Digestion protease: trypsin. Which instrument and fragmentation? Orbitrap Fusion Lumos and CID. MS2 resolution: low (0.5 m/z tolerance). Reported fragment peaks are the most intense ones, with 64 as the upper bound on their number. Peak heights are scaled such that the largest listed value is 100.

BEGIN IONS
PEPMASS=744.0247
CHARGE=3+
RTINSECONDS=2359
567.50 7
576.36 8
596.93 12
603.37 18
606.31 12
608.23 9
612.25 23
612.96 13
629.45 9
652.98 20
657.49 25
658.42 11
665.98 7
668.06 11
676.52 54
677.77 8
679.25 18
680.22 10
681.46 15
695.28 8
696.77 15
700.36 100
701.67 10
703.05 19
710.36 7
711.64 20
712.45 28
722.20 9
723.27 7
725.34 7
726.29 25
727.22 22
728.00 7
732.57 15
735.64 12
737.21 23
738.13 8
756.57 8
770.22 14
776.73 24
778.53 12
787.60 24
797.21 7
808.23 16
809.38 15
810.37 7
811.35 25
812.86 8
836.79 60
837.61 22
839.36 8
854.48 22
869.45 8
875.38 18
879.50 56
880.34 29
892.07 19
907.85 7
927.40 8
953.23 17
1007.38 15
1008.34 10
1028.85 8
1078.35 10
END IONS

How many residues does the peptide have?
It contains 19 residues.

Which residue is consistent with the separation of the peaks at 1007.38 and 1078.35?
The peaks are 70.97 apart, matching alanine (A) with residue mass 71.04.

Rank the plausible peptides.
IK(+229.16)ADPDGPEAQAEAC(+57.02)SGER [0.99]

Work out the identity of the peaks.
y(8) (879.50); b(11)^2 (676.52); b(4) (657.49); b(13)^2 (776.73); y(15)^2 (787.60); b(10)^2 (612.25); y(12)^2 (652.98); b(15)^2 (892.07); y(6) (679.25); y(7) (808.23); y(13)^2 (681.46); y(9) (1007.38); b(4)+i (658.42); y(10) (1078.35); y(6)+i (680.22); y(9)+i (1008.34); y(5) (608.23); b(6) (869.45)

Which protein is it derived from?
H/ACA ribonucleoprotein complex subunit 2 (NHP2, Q9NX24), residues 4 to 22.

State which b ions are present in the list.
b4, b6, b10, b11, b13 and b15.